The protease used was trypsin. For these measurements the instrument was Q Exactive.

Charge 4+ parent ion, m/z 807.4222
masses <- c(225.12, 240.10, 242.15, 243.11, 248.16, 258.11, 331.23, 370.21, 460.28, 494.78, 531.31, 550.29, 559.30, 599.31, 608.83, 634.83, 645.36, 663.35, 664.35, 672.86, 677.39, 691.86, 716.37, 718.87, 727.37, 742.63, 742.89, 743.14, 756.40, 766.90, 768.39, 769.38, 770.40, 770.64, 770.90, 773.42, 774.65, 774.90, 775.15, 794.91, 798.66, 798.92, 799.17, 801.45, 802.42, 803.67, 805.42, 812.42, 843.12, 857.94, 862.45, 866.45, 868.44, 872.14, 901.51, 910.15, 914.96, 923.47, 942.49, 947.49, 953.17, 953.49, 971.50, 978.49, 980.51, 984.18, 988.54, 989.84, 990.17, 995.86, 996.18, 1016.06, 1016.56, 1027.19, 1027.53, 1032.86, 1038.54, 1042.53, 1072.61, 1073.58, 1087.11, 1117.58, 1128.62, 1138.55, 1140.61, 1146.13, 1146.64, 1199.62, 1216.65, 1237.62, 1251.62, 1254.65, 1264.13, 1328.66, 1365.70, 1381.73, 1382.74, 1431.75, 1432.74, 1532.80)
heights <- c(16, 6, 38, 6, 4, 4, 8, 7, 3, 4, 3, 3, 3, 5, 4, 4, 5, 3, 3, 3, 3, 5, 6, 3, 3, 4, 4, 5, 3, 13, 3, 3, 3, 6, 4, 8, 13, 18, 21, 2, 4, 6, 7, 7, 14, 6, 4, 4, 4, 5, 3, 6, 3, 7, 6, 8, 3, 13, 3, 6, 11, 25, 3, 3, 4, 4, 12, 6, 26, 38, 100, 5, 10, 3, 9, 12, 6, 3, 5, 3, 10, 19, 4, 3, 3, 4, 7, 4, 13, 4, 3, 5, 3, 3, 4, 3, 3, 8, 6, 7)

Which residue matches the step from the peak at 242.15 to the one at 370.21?
With a residue mass of 128.06, glutamine (Q) matches the gap of 128.06.

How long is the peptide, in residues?
Length: 29 residues.

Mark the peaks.
* 225.12 = b(2)-NH3
* 240.10 = int QE-H2O
* 242.15 = b(2)
* 243.11 = int NQ
* 258.11 = int QE
* 331.23 = y(3)
* 370.21 = b(3)
* 460.28 = y(4)
* 494.78 = y(9)²⁺
* 531.31 = y(5)
* 550.29 = y(10)-H2O²⁺
* 559.30 = y(10)²⁺
* 599.31 = b(10)²⁺
* 608.83 = y(11)²⁺
* 634.83 = b(11)²⁺
* 645.36 = y(6)
* 664.35 = y(12)-NH3²⁺
* 672.86 = y(12)²⁺
* 716.37 = y(13)²⁺
* 756.40 = y(7)-NH3
* 766.90 = y(14)²⁺
* 773.42 = y(7)
* 802.42 = y(15)²⁺
* 805.42 = y(22)³⁺
* 812.42 = b(14)²⁺
* 843.12 = y(23)³⁺
* 857.94 = y(16)-NH3²⁺
* 866.45 = y(16)²⁺
* 872.14 = y(24)³⁺
* 901.51 = y(8)
* 910.15 = y(25)³⁺
* 914.96 = y(17)-NH3²⁺
* 923.47 = y(17)²⁺
* 953.17 = y(26)³⁺
* 988.54 = y(9)
* 995.86 = y(27)³⁺
* 996.18 = y(27)³⁺ isotope
* 1027.53 = b(28)³⁺
* 1038.54 = y(28)³⁺
* 1117.58 = y(10)
* 1199.62 = y(11)-NH3
* 1216.65 = y(11)
* 1251.62 = b(11)-NH3
* 1381.73 = b(12)
* 1382.74 = b(12) isotope
* 1431.75 = y(13)
* 1532.80 = y(14)

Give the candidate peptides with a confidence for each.
* LQQENSILRDALNQATSQVESKQNAELAK	confident, 99%

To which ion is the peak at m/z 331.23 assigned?
The signal at m/z 331.23 corresponds to y(3), namely the last 3 residues (LAK), charge 1+.